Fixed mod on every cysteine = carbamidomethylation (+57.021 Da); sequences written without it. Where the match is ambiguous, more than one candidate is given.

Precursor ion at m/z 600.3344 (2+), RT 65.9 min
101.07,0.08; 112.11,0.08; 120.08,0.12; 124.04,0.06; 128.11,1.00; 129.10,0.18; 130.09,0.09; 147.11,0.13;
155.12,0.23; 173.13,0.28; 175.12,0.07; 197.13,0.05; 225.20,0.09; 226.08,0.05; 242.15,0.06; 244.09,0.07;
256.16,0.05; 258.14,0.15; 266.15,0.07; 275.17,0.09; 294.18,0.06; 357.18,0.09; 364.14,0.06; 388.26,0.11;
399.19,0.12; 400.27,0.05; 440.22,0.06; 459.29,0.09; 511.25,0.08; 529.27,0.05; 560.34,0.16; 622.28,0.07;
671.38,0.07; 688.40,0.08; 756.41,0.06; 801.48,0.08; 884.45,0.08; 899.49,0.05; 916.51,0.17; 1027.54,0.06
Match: (ac)-LQDLQTALQK
Chance of being right: 99%
Next best: none found
Chemical formula: C52H90N14O18
Calculated monoisotopic mass: 1198.6558 Da
Precursor error: -1.3 ppm
Bond coverage: 8 of 9
Protein: Keratin, type II cytoskeletal 2 oral (KRT76, Q01546)
Location: 447-456
Organism: Homo sapiens
Order taken from the database: L1-Q2
Fragment assignments: 128.11 = a1, 129.10 = y1-H2O, 916.51 = y8, 560.34 = y5, 258.14 = y2-NH3, 147.11 = y1, 399.19 = b3, 388.26 = y3, 357.18 = QDL internal, 275.17 = y2, 459.29 = y4, 130.09 = y1-NH3, 801.48 = y7, 101.07 = immonium Q, 688.40 = y6, 671.38 = y6-NH3, 244.09 = QD internal, 266.15 = b2-H2O, 242.15 = LQ internal, 1027.54 = y9-NH3, 256.16 = a2

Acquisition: The origin of the sample is Homo sapiens. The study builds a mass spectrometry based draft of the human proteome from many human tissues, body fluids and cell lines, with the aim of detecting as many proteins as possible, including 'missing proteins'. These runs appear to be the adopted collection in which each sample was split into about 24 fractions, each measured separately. Enzyme used for proteolysis: trypsin. MS/MS fragmentation: HCD.